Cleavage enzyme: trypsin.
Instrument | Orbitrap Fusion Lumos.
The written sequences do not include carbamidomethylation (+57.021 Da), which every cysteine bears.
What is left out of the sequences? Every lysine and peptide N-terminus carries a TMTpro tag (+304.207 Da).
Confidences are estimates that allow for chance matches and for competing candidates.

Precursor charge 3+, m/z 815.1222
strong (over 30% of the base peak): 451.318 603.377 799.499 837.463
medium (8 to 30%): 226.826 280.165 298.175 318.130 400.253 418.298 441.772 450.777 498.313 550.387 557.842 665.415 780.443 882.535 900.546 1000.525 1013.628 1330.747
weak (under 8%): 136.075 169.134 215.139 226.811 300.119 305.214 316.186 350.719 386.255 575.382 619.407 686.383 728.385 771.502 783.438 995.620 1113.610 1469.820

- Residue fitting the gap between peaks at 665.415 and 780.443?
  Observed 115.028, residue mass 115.027, matched to aspartate (D).

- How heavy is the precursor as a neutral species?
  The neutral mass is 2442.345 Da, from (m/z − 1.00728) × 3.

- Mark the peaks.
  451.32 y_1 +K, 550.39 y_2 +V, 665.42 y_3 +D, 780.44 y_4 +D, 837.46 y_5 +G, 1000.53 y_6 +Y, 1113.61 y_7 +I, 418.30 b_1 +I, 603.38 b_3 +GQ, 799.50 b_5 +PV, 900.55 b_6 +T, 1013.63 b_7 +I, 1330.75 b_10 +TTD, 882.54 b_6-H2O, 995.62 b_7-H2O, 575.38 a_3, 771.50 a_5, 215.14 internal-TI, 280.17 internal-PVT-H2O, 298.18 internal-PVT, 300.12 internal-TTD-H2O, 316.19 internal-TIT, 318.13 internal-TTD, 136.08 imm Y, 305.21 intact tag

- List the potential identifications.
  IGQPVTITTDIYGDDVK
Probability correct: 0.99

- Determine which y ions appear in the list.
  y1, y2, y3, y4, y5, y6 and y7.

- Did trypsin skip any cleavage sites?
  None present.

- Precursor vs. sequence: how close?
  Taking 815.1240 as the calculated m/z, the error equals -2.3 ppm.

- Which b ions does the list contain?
  b1, b3, b5, b6, b7 and b10.